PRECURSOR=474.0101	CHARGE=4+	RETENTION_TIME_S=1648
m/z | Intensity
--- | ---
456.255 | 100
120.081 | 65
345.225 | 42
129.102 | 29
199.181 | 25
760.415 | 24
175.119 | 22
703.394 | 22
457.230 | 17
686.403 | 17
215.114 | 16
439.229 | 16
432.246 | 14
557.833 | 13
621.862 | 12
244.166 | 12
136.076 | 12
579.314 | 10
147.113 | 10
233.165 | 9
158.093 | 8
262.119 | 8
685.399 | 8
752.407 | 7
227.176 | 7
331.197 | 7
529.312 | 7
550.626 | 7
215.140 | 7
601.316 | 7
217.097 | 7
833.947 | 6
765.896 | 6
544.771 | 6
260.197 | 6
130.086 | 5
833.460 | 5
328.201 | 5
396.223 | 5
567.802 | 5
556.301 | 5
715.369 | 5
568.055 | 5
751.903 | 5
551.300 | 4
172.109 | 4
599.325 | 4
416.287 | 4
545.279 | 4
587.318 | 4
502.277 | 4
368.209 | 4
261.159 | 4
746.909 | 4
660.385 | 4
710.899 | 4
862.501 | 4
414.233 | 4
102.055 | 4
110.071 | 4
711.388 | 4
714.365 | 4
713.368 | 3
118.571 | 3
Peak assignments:
- Imm-F, 120.081
- y1-H2O, 129.102
- y4, 432.246
- y2, 244.166
- y5, 579.314
- y1, 147.113
- y3, 331.197
- b16 3+, 550.626
- b12 2+, 601.316
- b11 2+, 544.771
- y1-NH3, 130.086
- y13 2+, 710.899
- y8, 862.501
- y4-H2O, 414.233
- Imm-E, 102.055
Possible identities: {"SGEKAPEGFKGILFTSPK": 0.99}
Modifications: none; Elemental formula: C87H137N21O26; Calculated monoisotopic mass: 1892.0044 Da; Intensity explained: 26%; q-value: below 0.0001; Protein match: UvrABC system protein B (uvrB, B2ULI9); Location: 419-436; Residues the ladder does not order: S1-A5, P6-K10

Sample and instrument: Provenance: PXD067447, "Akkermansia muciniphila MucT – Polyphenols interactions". The sample is from Akkermansia muciniphila ATCC BAA-835. Experimental condition: strain: MucT (ATCC BAA-835); material: cells; medium: basal medium; treatment: vehicle control; time: 12 h. Digest: trypsin. The fragmentation method was HCD, and the measurements were made on Orbitrap Exploris 480.